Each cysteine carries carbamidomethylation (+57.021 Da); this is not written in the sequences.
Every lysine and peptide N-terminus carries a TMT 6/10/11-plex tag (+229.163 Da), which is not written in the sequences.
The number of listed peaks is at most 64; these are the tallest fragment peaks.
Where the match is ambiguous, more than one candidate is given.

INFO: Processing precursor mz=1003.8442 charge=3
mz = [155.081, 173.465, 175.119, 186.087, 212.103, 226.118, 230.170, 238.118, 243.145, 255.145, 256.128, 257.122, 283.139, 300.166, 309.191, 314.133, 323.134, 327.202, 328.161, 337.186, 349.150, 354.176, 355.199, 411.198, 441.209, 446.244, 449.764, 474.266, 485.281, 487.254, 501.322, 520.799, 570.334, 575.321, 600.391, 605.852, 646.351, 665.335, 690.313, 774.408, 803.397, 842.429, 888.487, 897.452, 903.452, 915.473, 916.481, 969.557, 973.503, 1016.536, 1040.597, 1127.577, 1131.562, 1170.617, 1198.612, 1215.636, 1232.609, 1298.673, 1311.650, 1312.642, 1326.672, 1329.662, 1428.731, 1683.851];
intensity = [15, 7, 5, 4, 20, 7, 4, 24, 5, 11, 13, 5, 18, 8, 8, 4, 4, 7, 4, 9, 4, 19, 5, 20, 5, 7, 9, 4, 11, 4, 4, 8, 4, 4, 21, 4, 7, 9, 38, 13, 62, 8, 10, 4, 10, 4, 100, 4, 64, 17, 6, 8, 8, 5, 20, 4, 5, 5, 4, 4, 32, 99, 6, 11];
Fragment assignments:
155.081  int GP
175.119  y1
212.103  int GPG
226.118  int QP
230.170  intact tag
238.118  int PGT-H2O
256.128  int PGT
257.122  int GAQ
283.139  int QPG
314.133  int PTD
354.176  int PGAQ
355.199  int PGTV
446.244  b2
474.266  y4
646.351  y6
665.335  y12 2+
690.313  b4
774.408  y7
803.397  b5
842.429  y16 2+
888.487  a6
897.452  y17-H2O 2+
903.452  y8
916.481  b6
973.503  b7
1016.536  y9
1127.577  b9
1131.562  y10
1170.617  a10
1198.612  b10
1232.609  y11
1298.673  a11
1311.650  y12-H2O
1312.642  y12-NH3
1326.672  b11
1329.662  y12
1428.731  y13
1683.851  y16
Peptide candidates:
* TDEDLIGPGAQPGTVPTDLEQATGLER (confident)
Formula: C125[13C]4H210N33[15N]O48
Calculated mass: 3008.5141 Da
Precursor mass error: -1.1 ppm
From protein: Cytochrome c oxidase subunit 4, mitochondrial (CTHT_0072400, G0SFW7)
Measured neutral mass: 3008.511 Da

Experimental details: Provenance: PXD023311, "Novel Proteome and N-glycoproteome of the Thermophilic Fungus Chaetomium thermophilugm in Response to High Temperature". Sample source (organism): Thermochaetoides thermophila. The peptides come from proteins digested with trypsin. How were the spectra acquired? On Q Exactive Plus, using HCD.